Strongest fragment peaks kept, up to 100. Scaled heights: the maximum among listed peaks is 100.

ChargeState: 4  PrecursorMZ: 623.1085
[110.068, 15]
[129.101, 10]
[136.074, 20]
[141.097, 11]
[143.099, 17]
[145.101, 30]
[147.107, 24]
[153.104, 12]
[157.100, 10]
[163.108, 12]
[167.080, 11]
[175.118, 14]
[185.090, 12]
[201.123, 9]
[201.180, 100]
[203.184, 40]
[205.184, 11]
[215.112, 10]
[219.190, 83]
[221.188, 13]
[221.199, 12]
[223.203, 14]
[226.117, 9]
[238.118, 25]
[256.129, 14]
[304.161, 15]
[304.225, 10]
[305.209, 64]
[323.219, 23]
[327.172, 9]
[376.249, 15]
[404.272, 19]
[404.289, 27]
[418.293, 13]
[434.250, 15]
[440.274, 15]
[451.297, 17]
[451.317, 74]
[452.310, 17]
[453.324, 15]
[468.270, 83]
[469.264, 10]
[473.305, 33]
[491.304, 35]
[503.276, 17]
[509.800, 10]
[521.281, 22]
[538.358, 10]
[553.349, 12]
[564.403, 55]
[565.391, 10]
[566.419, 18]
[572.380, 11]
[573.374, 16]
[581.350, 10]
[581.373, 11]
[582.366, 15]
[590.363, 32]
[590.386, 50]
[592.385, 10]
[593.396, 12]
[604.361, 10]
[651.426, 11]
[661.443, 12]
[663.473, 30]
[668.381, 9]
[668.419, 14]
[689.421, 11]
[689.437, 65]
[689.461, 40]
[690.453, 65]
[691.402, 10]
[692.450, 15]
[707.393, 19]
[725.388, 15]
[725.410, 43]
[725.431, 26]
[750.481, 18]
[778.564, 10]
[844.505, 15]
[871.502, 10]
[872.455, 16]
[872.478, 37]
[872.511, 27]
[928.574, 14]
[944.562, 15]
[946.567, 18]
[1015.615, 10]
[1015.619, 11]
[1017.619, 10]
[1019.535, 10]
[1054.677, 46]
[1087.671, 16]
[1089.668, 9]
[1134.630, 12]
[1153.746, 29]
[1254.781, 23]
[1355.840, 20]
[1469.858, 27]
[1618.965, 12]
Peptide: (+304.21)-YLSGFFDTTVGNK(+304.21)K(+304.21)
Posterior probability: 99%
Mods: an iTRAQ 8-plex tag on the N-terminus, an iTRAQ 8-plex tag on K13 and an iTRAQ 8-plex tag on K14
Calculated monoisotopic mass: 2488.4094 Da
Matched intensity: 23%
Bonds covered: 11 of 13
From protein: Probable bifunctional methylthioribulose-1-phosphate dehydratase/enolase-phosphatase E1 (Ahy_A08g040279, A0A445BZD9)
Location: 443-456
Peak identities: imm Y (136.074), cleaved tag (305.209), a1 (440.274), y1 (451.317), b1 (468.270), b2 (581.350), b3 (668.381), b4-H2O (707.393), b4 (725.410), b5 (872.478), b6 (1019.535), y4 (1054.677), y5 (1153.746), y6 (1254.781), y7 (1355.840)

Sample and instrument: Sample: Arachis hypogaea. Digestion enzyme: trypsin. Acquisition instrument: TripleTOF 5600.